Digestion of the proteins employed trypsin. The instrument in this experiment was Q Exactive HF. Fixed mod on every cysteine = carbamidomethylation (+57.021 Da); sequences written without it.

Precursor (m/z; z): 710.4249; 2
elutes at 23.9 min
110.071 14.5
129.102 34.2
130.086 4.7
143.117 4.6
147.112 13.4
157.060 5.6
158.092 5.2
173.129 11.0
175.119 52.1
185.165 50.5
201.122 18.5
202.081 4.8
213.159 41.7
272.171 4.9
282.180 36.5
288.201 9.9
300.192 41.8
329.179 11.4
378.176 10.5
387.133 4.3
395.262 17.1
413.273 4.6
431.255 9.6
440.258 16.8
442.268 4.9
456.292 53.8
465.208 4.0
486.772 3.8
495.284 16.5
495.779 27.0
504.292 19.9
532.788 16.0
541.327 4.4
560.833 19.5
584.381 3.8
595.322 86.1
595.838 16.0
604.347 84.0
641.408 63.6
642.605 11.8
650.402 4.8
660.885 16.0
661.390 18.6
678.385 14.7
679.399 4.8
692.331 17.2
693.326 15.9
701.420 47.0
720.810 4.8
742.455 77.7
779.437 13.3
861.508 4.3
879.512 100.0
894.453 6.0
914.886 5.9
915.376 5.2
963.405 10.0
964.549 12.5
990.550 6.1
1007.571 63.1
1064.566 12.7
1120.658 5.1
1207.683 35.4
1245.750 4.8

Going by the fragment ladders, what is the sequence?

The precursor appears at m/z 710.4249 with charge 2+; its neutral mass is 1418.835 Da.

Reading the y ions from the C-terminus, with water plus a proton (19.018) as the start:
y1 175.119: +156.101 = R
y2 288.201: +113.082 = L/I
y4 456.292: +168.091 = a gap, perhaps A + P
y5 584.381: +128.089 = K
y6 641.408: +57.027 = G
y7 742.455: +101.047 = T
y8 879.512: +137.057 = H
y9 1007.571: +128.059 = Q
y10 1120.658: +113.087 = L/I
y11 1207.683: +87.025 = S
Gap from the last y ion to MH+: 212.16 = a gap, perhaps L/I + V

The b series goes from the N-terminus, and its starting value is a proton (1.007):
b2 213.159: +212.152 = a gap, perhaps L/I + V
b3 300.192: +87.033 = S
b4 413.273: +113.081 = L/I
b5 541.327: +128.054 = Q
b6 678.385: +137.058 = H
b7 779.437: +101.052 = T
b9 964.549: +185.112 = a gap, perhaps G + K

Reading, N- to C-terminus: [212.152 Da]SLQHTGK[168.091 Da]LR (unresolved stretches are given as masses). Leu and Ile weigh the same, so both are written L.

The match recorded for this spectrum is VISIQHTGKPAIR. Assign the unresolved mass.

VI accounts for the 212.152 gap (calc. 212.152).
PA accounts for the 168.091 gap (calc. 168.090).
Calculated mass 1418.836 Da; observed 1418.835 Da.

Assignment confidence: 0.99
Ions assigned: 110.071 = imm H | 158.092 = y1-NH3 | 173.129 = internal IS-CO | 175.119 = y1 | 185.165 = a2 | 201.122 = internal IS | 213.159 = b2 | 282.180 = b3-H2O | 288.201 = y2 | 300.192 = b3 | 329.179 = internal SIQ | 395.262 = b4-H2O | 413.273 = b4 | 431.255 = y8-H2O++ | 440.258 = y8++ | 442.268 = internal ISIQ | 456.292 = y4 | 495.284 = y9-H2O++ | 495.779 = y9-NH3++ | 504.292 = y9++ | 541.327 = b5 | 560.833 = y10++ | 584.381 = y5 | 595.838 = y11-NH3++ | 604.347 = y11++ | 641.408 = y6 | 660.885 = y12++ | 661.390 = y12++ isotope | 678.385 = b6 | 701.420 = p-H2O++ | 742.455 = y7 | 779.437 = b7 | 861.508 = y8-H2O | 879.512 = y8 | 964.549 = b9 | 990.550 = y9-NH3 | 1007.571 = y9 | 1120.658 = y10 | 1207.683 = y11